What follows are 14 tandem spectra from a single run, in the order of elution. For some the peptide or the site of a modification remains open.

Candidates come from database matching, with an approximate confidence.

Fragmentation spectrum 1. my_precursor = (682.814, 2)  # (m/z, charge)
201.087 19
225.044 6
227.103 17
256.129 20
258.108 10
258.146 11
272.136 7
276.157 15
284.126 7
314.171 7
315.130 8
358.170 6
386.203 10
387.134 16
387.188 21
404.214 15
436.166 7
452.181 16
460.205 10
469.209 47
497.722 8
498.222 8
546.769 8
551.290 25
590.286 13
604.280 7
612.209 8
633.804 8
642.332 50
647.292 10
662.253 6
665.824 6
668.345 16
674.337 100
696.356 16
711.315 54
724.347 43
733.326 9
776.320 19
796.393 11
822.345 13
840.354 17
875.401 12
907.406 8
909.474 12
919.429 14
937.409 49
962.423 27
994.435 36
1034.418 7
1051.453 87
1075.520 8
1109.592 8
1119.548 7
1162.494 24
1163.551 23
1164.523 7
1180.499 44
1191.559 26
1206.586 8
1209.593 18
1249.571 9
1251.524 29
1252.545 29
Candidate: IAEGGPEC[Carbamidomethyl]FQEK
Confidence: 99%
Runners-up: nothing close
Identified fragments:
int. AE: 201.087
int. PE: 227.103
int. QE: 258.108
y(2)-H2O: 258.146
y(2): 276.157
int. GPE: 284.126
b(3): 314.171
int. AEGG: 315.130
y(3)-H2O: 386.203
int. PEC[Carbamidomethyl]: 387.134
y(3)-NH3: 387.188
y(3): 404.214
int. C[Carbamidomethyl]FQ: 436.166
y(7)-H2O^2: 460.205
y(7)^2: 469.209
y(8)^2: 497.722
y(8)^2 M+1: 498.222
y(4): 551.290
y(5): 711.315
y(6)-H2O: 822.345
y(6): 840.354
y(7): 937.409
y(8): 994.435
y(9)-NH3: 1034.418
y(9): 1051.453
y(10)-H2O: 1162.494
y(10): 1180.499
y(11): 1251.524

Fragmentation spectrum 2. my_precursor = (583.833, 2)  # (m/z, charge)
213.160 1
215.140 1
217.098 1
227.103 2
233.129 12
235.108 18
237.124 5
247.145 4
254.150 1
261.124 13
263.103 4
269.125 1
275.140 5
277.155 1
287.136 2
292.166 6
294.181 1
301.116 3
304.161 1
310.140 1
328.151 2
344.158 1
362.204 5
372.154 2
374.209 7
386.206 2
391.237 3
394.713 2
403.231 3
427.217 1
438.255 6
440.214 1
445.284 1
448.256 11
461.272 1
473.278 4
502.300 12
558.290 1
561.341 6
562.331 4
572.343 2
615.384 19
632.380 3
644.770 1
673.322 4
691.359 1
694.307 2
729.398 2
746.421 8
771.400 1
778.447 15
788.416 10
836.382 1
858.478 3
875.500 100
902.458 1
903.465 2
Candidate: YKPYIVVER
Confidence: 99%
Runners-up: nothing close
Identified fragments:
int. IV: 213.160
int. PY-CO: 233.129
int. PY: 261.124
b(2)-NH3: 275.140
int. YI: 277.155
y(2)-NH3: 287.136
b(2): 292.166
y(2): 304.161
b(6)-NH3^2: 374.209
y(3)-NH3: 386.206
y(3): 403.231
y(7)^2: 438.255
int. PYIV: 473.278
y(4): 502.300
int. PYIVV: 572.343
y(5): 615.384
b(6)-H2O: 746.421
y(6): 778.447
y(7)-NH3: 858.478
y(7): 875.500

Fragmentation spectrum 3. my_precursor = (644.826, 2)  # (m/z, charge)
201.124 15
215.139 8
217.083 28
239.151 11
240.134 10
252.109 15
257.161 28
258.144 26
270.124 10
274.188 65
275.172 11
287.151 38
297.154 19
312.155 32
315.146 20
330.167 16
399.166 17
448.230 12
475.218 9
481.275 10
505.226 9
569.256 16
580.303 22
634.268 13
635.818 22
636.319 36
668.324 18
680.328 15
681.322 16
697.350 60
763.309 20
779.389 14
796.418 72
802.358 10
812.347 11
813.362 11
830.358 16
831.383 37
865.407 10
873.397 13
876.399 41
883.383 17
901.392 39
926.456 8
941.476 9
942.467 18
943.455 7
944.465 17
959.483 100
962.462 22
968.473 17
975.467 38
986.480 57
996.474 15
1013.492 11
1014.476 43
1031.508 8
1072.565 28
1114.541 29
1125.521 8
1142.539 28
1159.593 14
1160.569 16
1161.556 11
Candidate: ESLYVSEAIQK plus a sodium ion in place of a proton (+21.982 Da), site not determined
Confidence: 90%
Runners-up: nothing close
Identified fragments:
int. SL: 201.124
b(2): 217.083
y(2)-H2O: 257.161
y(2)-NH3: 258.144
y(2): 275.172
b(3)-H2O: 312.155
b(3): 330.167
b(4)-H2O: 475.218
y(10)^2: 580.303
parent-H2O^2: 635.818
y(6)-NH3: 680.328
y(6): 697.350
y(7)-NH3: 779.389
y(7): 796.418
a(7): 802.358
b(7)-H2O: 812.347
b(7): 830.358
a(8): 873.397
b(8)-H2O: 883.383
b(8): 901.392
y(8)-H2O: 941.476
y(8): 959.483
a(9): 986.480
b(9)-H2O: 996.474
b(9): 1014.476
y(9): 1072.565
a(10): 1114.541
b(10): 1142.539
y(10): 1159.593

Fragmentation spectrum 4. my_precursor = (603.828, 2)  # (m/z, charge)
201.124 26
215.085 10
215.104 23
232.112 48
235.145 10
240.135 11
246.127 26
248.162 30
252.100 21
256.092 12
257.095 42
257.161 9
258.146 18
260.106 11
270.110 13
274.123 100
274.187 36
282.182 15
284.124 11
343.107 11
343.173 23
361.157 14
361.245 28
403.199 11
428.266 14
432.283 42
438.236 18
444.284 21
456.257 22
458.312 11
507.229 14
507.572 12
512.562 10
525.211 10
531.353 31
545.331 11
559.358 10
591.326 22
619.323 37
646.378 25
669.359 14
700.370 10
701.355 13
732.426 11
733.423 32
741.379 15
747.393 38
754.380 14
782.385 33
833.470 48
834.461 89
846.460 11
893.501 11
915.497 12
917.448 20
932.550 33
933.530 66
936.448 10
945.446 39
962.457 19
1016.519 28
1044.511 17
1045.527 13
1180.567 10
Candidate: LC[Carbamidomethyl]VTSN[Deamidated]VALTK
Confidence: 98%
Runners-up: nothing close
Identified fragments:
a(2): 246.127
y(2): 248.162
b(2): 274.123
int. C[Carbamidomethyl]VT: 361.157
y(3): 361.245
y(4): 432.283
y(5): 531.353
y(6): 646.378
y(8): 834.461
y(9): 933.530

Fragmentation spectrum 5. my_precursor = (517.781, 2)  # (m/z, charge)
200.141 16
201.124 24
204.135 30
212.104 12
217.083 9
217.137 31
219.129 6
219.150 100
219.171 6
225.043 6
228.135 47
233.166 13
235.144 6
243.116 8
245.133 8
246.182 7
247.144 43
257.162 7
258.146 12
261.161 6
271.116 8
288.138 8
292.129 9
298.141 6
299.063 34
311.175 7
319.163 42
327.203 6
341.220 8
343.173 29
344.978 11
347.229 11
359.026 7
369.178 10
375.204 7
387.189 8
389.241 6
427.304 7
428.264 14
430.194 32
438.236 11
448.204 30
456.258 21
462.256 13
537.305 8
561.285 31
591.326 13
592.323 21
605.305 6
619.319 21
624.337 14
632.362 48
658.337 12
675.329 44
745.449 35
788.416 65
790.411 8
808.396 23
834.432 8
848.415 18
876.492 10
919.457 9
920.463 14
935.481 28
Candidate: VFLNIEDK[Carbamidomethyl]
Confidence: 55%
Runners-up: VFLNIED[Carbamidomethyl]K - 20%; other - 25%
Identified fragments for the leading candidate:
y(1): 204.135
a(2): 219.150
b(2): 247.144
y(2): 319.163
int. LNI: 341.220
int. FLN: 375.204
y(3)-H2O: 430.194
y(3): 448.204
b(4)-H2O: 456.258
y(4): 561.285
y(5): 675.329
y(6): 788.416
y(7): 935.481

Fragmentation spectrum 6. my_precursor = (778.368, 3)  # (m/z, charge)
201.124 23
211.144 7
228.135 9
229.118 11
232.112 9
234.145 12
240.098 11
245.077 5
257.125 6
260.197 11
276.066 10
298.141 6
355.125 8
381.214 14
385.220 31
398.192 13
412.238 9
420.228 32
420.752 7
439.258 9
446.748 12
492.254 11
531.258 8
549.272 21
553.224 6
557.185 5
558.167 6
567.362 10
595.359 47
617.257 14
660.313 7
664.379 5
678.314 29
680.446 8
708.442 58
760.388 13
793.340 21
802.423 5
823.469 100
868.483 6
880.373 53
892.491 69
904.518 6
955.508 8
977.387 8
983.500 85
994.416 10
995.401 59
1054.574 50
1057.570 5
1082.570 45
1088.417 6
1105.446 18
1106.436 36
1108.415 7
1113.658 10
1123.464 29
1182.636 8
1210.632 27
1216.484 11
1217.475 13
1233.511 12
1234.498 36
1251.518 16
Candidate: DIRPILDC[Carbamidomethyl]VQQN[Deamidated]SDEEC[Carbamidomethyl]LK
Confidence: 98%
Runners-up: nothing close
Identified fragments:
a(2): 201.124
int. PI: 211.144
int. VQ: 228.135
b(2): 229.118
int. DE: 245.077
int. QQ: 257.125
y(2): 260.197
int. DC[Carbamidomethyl]: 276.066
b(3): 385.220
b(7)^2: 412.238
y(3): 420.228
int. PILD: 439.258
b(8)^2: 492.254
y(4)-H2O: 531.258
y(4): 549.272
y(9)-H2O^2: 553.224
a(5): 567.362
b(5): 595.359
y(10)-H2O^2: 617.257
y(5): 678.314
a(6): 680.446
b(6): 708.442
y(6): 793.340
b(7): 823.469
y(7): 880.373
a(8): 955.508
y(8)-H2O: 977.387
b(8): 983.500
y(8): 995.401
a(9): 1054.574
b(9): 1082.570
y(9)-H2O: 1105.446
y(9)-NH3: 1106.436
y(9): 1123.464
a(10): 1182.636
b(10): 1210.632
y(10)-H2O: 1233.511
y(10)-NH3: 1234.498
y(10): 1251.518

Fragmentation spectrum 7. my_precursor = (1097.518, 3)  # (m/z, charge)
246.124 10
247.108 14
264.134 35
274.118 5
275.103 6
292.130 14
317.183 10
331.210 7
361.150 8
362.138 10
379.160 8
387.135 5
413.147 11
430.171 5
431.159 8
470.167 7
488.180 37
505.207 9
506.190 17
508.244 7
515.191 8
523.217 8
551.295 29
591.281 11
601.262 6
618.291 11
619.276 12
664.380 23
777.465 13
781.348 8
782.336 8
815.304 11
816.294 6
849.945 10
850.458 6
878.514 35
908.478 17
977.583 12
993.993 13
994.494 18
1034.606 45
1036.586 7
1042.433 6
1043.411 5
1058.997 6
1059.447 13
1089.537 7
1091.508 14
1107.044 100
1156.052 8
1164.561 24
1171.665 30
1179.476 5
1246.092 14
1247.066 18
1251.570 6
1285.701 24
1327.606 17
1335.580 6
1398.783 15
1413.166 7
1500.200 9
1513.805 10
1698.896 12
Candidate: QYSSGIYYDPEC[Carbamidomethyl]QGQDINHGVTIIGYGVR isolated at M+1
Confidence: 99%
Runners-up: nothing close
Identified fragments:
a(2): 264.134
b(2)-H2O: 274.118
b(2)-NH3: 275.103
b(2): 292.130
y(3): 331.210
b(3)-H2O: 361.150
b(3)-NH3: 362.138
b(3): 379.160
int. PEC[Carbamidomethyl]: 387.135
b(5)-H2O: 505.207
b(5)-NH3: 506.190
int. PEC[Carbamidomethyl]Q: 515.191
b(5): 523.217
y(5): 551.295
b(6)-H2O: 618.291
b(6)-NH3: 619.276
y(6): 664.380
y(7): 777.465
b(7)-H2O: 781.348
b(7)-NH3: 782.336
y(16)^2: 849.945
y(8): 878.514
y(9): 977.583
y(18)^2: 993.993
y(18)^2 M+1: 994.494
y(10): 1034.606
b(9)-H2O: 1059.447
parent-NH3^3: 1091.508
y(20)^2: 1107.044
y(21)-NH3^2: 1156.052
y(21)^2: 1164.561
y(11): 1171.665
y(22)^2: 1246.092
y(12): 1285.701
y(23)^2: 1327.606
y(13): 1398.783
y(14): 1513.805
y(16): 1698.896

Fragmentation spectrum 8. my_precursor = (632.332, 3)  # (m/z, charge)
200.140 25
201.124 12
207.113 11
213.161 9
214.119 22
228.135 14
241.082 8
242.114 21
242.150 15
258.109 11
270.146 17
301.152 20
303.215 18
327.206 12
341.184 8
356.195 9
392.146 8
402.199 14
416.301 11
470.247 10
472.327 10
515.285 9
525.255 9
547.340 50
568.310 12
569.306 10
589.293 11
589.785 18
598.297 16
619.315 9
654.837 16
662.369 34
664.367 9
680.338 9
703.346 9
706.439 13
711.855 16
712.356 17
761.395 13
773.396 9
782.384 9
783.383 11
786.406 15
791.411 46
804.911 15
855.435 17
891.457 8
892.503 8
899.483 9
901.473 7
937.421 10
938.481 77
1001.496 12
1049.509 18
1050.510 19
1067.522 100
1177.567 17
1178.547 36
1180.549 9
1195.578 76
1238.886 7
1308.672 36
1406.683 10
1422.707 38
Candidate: IATSVNLQEFEDMIKR isolated at M+1
Confidence: 99%
Runners-up: nothing close
Identified fragments:
y(3)-NH3^2: 200.140
int. VN: 214.119
int. NL: 228.135
int. LQ: 242.150
int. QE: 258.109
int. SVN: 301.152
y(2): 303.215
int. VNL: 327.206
int. NLQ: 356.195
int. FED: 392.146
int. TSVN: 402.199
y(3): 416.301
y(8)-H2O^2: 525.255
y(4): 547.340
b(6)-H2O: 568.310
y(9)-H2O^2: 589.293
y(9)-NH3^2: 589.785
y(9)^2: 598.297
y(10)^2: 654.837
y(5): 662.369
y(11)-NH3^2: 703.346
y(11)^2: 711.855
y(11)^2 M+1: 712.356
y(12)^2: 761.395
y(6)-H2O: 773.396
y(6): 791.411
y(13)^2: 804.911
y(14)^2: 855.435
y(7): 938.481
y(8)-H2O: 1049.509
y(8)-H2O M+1: 1050.510
y(8): 1067.522
y(9)-H2O: 1177.567
y(9)-NH3: 1178.547
y(9): 1195.578
y(10): 1308.672
y(11): 1422.707

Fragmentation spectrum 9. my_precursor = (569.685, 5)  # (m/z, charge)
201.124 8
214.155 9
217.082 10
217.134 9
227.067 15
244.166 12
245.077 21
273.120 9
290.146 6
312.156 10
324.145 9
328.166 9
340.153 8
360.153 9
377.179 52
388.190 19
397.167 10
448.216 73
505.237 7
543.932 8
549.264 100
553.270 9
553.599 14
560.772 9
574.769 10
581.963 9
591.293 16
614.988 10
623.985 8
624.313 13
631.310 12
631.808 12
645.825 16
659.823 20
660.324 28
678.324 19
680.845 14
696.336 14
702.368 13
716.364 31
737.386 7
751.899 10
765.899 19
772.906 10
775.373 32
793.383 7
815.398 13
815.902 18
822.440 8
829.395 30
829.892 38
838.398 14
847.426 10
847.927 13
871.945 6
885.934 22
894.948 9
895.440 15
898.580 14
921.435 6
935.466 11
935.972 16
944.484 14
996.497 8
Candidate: EDIGINLHHWHWHLVYPFTASDR isolated at M+1
Confidence: 90%
Runners-up: nothing close
Identified fragments:
a(2): 217.082
b(2)-H2O: 227.067
b(2): 245.077
y(2)-NH3: 273.120
y(2): 290.146
int. HW: 324.145
b(3)-H2O: 340.153
y(3)-NH3: 360.153
y(3): 377.179
y(7)-H2O^2: 388.190
y(4): 448.216
y(5): 549.264
y(6)-H2O: 678.324
y(6): 696.336
b(7)-H2O: 737.386
y(7)-H2O: 775.373
y(7): 793.383
b(13)-H2O^2: 829.395
b(13)-NH3^2: 829.892
b(13)^2: 838.398
b(14)-H2O^2: 885.934
b(14)^2: 894.948
b(15)-H2O^2: 935.466
b(15)-H2O^2 M+1: 935.972
b(15)^2: 944.484

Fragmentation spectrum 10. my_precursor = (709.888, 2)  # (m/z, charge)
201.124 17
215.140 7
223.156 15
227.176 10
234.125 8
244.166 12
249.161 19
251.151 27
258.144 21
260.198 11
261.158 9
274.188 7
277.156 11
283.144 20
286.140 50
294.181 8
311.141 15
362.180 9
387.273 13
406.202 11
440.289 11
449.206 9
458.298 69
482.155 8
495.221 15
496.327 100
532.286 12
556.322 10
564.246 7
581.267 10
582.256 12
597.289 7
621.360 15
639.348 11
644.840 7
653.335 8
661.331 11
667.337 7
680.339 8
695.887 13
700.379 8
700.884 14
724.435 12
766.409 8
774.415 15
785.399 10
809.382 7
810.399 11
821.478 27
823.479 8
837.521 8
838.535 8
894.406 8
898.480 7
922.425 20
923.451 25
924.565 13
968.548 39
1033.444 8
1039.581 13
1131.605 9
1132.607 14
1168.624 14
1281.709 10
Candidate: DGLYFISYPTLK isolated at M+2
Confidence: 90%
Runners-up: nothing close
Identified fragments:
a(3): 258.144
y(2): 260.198
b(3): 286.140
y(4)-H2O: 440.289
b(4): 449.206
y(4): 458.298
y(5): 621.360
y(7): 821.478
y(8): 968.548
y(9): 1131.605
y(9) M+1: 1132.607

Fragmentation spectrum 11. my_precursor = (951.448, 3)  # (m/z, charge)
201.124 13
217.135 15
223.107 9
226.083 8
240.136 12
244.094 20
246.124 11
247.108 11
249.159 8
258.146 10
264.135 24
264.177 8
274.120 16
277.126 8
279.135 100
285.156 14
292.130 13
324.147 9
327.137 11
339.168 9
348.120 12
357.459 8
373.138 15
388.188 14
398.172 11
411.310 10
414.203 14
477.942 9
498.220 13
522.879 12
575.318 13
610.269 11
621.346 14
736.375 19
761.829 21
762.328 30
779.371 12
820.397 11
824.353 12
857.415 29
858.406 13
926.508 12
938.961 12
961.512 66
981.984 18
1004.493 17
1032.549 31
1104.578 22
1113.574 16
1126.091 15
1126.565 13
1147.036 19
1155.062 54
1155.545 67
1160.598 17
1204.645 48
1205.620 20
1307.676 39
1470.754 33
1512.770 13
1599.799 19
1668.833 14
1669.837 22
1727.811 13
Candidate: GLNEEPSYSFEQYFQAPKDEFAVR isolated at M+1
Confidence: 70%
Runners-up: GLNEEPSYSFEQ[Deamidated]YFQAPKDEFAVR - 15%
Identified fragments for the leading candidate:
b(3): 285.156
int. NEE: 373.138
int. YSF: 398.172
b(4): 414.203
y(5): 621.346
y(6): 736.375
y(8): 961.512
y(9): 1032.549
y(19)^2: 1155.062
y(10): 1160.598
y(11): 1307.676
y(12): 1470.754
y(14): 1727.811

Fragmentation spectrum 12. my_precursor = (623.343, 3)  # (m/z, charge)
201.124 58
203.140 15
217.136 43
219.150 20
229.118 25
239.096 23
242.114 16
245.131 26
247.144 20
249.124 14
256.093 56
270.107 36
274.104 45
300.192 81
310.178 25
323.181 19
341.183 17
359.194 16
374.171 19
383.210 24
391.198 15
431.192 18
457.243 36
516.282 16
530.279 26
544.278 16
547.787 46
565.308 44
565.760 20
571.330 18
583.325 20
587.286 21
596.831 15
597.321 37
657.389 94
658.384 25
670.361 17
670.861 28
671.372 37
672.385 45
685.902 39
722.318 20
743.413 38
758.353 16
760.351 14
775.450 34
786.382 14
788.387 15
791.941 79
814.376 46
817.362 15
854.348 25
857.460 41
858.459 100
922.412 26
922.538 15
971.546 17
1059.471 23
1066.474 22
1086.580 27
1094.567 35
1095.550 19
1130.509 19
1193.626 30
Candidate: HK[Carboxymethyl]EIPLFNGVFVEPAL
Confidence: 35%
Runners-up: other - 65%
Identified fragments:
y(2): 203.140
y(3): 300.192
b(9)^2: 547.787
b(10)^2: 597.321
b(11)^2: 670.861
y(15)-NH3^2: 857.460
b(9): 1094.567
b(10): 1193.626

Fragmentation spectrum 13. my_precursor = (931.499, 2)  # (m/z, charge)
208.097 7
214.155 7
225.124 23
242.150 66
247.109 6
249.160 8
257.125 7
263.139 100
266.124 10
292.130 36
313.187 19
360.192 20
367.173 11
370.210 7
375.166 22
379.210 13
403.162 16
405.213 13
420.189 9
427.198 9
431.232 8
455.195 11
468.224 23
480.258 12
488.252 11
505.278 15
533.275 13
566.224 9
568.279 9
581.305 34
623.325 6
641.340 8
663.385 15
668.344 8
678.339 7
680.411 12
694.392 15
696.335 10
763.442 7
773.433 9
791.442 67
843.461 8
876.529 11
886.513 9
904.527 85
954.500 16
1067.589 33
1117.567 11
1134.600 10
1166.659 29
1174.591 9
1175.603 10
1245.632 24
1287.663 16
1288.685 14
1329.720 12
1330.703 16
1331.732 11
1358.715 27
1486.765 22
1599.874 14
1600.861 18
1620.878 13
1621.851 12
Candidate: LQAGYYPLLTTHQIPF
Confidence: 99%
Runners-up: nothing close
Identified fragments:
a(2): 214.155
b(2)-NH3: 225.124
b(2): 242.150
int. QAG: 257.125
y(2): 263.139
int. AGY: 292.130
b(3): 313.187
int. THQ: 367.173
b(4): 370.210
int. HQI: 379.210
int. QAGY: 420.189
int. AGYY: 455.195
int. TTHQ: 468.224
int. THQI: 480.258
a(5): 505.278
b(5): 533.275
y(5): 641.340
int. PLLTTH: 663.385
a(6): 668.344
b(6): 696.335
y(10): 1166.659
y(11): 1329.720
b(12): 1358.715
b(13): 1486.765
b(14): 1599.874

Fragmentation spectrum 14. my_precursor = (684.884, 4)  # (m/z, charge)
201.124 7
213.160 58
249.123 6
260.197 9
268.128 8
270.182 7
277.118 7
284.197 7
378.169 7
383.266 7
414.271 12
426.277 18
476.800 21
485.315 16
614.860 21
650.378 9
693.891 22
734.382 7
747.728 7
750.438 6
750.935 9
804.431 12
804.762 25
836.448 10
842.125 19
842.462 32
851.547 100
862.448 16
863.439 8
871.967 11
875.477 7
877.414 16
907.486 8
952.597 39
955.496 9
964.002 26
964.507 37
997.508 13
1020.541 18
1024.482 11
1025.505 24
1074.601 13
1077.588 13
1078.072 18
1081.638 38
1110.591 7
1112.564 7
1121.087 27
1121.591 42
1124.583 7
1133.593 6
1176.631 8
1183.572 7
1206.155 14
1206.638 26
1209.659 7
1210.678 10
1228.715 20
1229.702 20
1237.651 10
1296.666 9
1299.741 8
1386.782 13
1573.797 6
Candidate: unidentified

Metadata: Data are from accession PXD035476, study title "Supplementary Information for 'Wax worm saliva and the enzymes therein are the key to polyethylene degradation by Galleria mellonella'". The analysed material came from Galleria mellonella. Saliva diluted in Tris-Cl/NaCl/DTT/glycerol buffer; tryptic peptides separated on Easy-nLC 1000 with PepMap C18 (15 cm), 60 min gradient; Q Exactive HF, data-dependent top-15 HCD, positive mode; Sequest/Proteome Discoverer search. The sample: material: saliva; time: larva; medium: beeswax. The proteins had been digested by trypsin. Which instrument? Q Exactive HF.